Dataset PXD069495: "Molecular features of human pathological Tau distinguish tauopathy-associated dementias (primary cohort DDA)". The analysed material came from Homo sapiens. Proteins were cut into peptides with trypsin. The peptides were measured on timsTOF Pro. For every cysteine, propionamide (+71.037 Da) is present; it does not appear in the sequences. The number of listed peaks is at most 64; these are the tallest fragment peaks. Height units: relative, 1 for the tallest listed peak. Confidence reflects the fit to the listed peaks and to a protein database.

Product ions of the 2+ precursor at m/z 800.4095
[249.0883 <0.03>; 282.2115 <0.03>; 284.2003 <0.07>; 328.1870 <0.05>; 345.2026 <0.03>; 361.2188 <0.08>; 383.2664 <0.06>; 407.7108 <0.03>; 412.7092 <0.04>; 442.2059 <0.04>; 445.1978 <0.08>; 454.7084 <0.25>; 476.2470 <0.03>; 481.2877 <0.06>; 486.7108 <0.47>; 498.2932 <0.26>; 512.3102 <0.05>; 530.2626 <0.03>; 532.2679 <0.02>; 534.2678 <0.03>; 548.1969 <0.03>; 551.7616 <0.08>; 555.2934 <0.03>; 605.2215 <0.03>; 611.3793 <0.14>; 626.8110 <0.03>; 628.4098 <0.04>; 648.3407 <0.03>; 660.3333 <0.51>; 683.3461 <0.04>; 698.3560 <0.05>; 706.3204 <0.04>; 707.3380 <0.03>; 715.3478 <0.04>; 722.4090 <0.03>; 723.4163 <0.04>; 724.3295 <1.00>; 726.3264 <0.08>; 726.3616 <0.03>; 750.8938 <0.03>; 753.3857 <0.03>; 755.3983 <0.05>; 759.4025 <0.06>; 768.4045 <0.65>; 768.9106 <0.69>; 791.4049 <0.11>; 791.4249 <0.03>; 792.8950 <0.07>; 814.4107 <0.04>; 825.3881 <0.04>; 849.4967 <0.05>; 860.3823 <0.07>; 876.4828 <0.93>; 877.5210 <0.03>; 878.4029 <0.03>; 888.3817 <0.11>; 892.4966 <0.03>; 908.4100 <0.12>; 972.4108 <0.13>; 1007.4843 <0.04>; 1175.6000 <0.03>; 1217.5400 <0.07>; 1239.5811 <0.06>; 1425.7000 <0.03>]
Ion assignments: 361.22 [y3], 476.25 [y4], 706.32 [y6], 860.38 [y8], 551.76 [y10^2], 1217.54 [y11], 715.35 [y13^2], 284.20 [b3], 383.27 [b4], 498.29 [b5], 611.38 [b6], 1239.58 [b12], 1425.70 [b14], 972.41 [y9-NH3], 486.71 [y9-NH3^2], 722.41 [b7-H2O], 876.48 [b9-H2O], 1175.60 [b12-CH4SO], 768.40 [p-CH4SO^2], 791.40 [p-H2O^2], 328.19 [int LVD], 768.91 [p-CH4SO^2 isotope]
Best hit: AVLVDLEPGT[Dehydrated]M[Oxidation]DSVR, about even; else AVLVDLE[Dehydrated]PGTM[Oxidation]DSVR, less likely; else AVLVDLE[Dehydrated]P[Oxidation]GTMDSVR, less likely
The fragments leave the site open.